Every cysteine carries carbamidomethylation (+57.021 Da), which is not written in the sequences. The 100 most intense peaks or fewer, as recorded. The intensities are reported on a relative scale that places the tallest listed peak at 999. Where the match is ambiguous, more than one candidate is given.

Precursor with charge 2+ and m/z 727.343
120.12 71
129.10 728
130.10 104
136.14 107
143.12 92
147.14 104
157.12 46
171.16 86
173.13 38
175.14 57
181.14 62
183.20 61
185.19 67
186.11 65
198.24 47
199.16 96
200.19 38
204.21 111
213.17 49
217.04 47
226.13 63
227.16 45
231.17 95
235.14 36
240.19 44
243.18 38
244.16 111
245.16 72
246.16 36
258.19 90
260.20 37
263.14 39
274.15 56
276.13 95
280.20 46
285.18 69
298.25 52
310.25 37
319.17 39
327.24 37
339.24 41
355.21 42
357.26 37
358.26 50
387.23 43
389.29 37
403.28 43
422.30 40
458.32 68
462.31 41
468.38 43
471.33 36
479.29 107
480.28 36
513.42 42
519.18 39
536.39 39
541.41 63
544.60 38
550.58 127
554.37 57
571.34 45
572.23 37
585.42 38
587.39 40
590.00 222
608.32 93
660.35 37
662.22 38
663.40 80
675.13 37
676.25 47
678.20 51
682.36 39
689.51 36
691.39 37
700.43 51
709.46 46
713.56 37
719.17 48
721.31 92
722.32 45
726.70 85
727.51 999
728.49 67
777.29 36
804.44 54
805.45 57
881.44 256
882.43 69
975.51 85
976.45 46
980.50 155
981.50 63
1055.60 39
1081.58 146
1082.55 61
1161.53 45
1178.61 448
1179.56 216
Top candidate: KFPTVCLECDGK
Probability: 0.99
PTMs: only the fixed ones; Chemical formula: C62H100N16O20S2; Calculated monoisotopic mass: 1452.6741 Da; Bonds covered: 11 of 11; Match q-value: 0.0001; Protein match: GST C-terminal domain-containing protein (A0A913XX41); Position in protein: 65-76; Residues the ladder does not order: none
Peak annotations: 120.12 (immonium F) | 129.10 (y1-18) | 147.14 (y1) | 204.21 (y2) | 258.19 (b2-18) | 276.13 (b2) | 319.17 (y3) | 355.21 (b3-18) | 462.31 (y4-17) | 479.29 (y4) | 480.28 (y4 13C) | 541.41 (y9^2+) | 590.00 (y10^2+) | 608.32 (y5) | 663.40 (y11^2+) | 721.31 (y6) | 722.32 (y6 13C) | 881.44 (y7) | 882.43 (y7 13C) | 975.51 (b8) | 976.45 (b8 13C) | 980.50 (y8) | 981.50 (y8 13C) | 1081.58 (y9) | 1082.55 (y9 13C) | 1161.53 (y10-17) | 1178.61 (y10) | 1179.56 (y10 13C)

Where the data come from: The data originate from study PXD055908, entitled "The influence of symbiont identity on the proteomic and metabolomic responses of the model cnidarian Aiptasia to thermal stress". Sample origin: Exaiptasia diaphana. Conditions of this sample: material: host tissue fraction (symbionts removed). Digestion: trypsin. MS/MS on Orbitrap Fusion Lumos, fragmentation by HCD. Fragment m/z values are accurate only to about 0.5.